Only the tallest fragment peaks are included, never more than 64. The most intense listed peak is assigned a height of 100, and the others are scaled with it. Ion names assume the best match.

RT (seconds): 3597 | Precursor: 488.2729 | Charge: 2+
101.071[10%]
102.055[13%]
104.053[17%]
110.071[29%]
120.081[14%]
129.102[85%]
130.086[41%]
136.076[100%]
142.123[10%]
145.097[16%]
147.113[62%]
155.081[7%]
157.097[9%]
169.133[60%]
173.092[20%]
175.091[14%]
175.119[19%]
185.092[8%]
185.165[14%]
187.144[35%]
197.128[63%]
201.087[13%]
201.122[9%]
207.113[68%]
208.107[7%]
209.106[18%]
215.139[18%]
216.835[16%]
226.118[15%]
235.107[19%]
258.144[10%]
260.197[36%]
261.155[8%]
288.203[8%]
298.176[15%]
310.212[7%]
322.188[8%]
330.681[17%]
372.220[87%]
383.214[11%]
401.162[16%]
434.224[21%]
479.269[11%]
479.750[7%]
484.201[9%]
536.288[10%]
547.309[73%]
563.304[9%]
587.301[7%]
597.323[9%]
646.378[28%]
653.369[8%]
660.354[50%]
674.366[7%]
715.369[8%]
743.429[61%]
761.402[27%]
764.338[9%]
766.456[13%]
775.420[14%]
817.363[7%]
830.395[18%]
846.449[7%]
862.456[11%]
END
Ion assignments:
147.113 → y1 +K
260.197 → y2 +L
563.304 → y5 +STD
660.354 → y6 +P
330.681 → y6++
761.402 → y7 +T
862.456 → y8 +T
215.139 → b2 +LT
129.102 → y1-H2O
130.086 → y1-NH3
197.128 → b2-H2O
298.176 → b3-H2O
187.144 → a2
479.269 → precursor-H2O++
Candidate peptides:
- LTTPSTDLK (99%)
Calculated mass: 974.5284 Da | Cleavages seen: 6 of 8 | Protein match: Sodium- and chloride-dependent GABA transporter 3 (SLC6A11, P48066) | Location: 587-595 | Protein's organism: Homo sapiens | Observed mass: 974.531 Da

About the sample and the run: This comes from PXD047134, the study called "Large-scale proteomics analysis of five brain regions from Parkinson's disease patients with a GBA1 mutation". The sample material stems from Homo sapiens. Sample details: material: brain tissue; clinical group: control. The proteins had been digested by trypsin. MS instrument: Q Exactive HF | fragmentation: HCD.